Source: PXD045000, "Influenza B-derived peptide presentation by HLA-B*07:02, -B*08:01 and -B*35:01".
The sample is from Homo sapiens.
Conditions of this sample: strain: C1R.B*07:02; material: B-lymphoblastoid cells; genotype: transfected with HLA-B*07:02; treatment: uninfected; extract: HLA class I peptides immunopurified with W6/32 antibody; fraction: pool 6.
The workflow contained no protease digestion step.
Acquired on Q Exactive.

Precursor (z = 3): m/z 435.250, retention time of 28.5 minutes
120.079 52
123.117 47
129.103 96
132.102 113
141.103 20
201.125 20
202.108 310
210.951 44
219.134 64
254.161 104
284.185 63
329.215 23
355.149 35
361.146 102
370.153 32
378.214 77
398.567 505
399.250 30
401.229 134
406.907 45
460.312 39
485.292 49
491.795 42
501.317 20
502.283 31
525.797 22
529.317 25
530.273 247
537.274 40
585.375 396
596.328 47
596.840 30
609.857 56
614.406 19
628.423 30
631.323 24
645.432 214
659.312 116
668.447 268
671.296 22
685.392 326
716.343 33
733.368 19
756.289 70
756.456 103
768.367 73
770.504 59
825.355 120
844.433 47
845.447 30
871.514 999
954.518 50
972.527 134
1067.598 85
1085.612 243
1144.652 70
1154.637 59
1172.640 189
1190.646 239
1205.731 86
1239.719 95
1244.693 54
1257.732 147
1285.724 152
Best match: RPFEEGKKISL [high]
Mods: none | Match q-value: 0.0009 | Observed mass: 1302.728 Da
Peak identities: 120.08 is immonium F, 132.10 is y1, 201.13 is y2-H2O, 219.13 is y2, 254.16 is b2, 401.23 is b3, 460.31 is y4, 525.80 is y9++, 530.27 is b4, 631.32 is a5, 645.43 is y6, 659.31 is b5, 716.34 is b6, 756.46 is y7-H2O, 844.43 is b7, 954.52 is b8-H2O, 972.53 is b8, 1067.60 is b9-H2O, 1085.61 is b9, 1144.65 is a10, 1154.64 is b10-H2O, 1172.64 is b10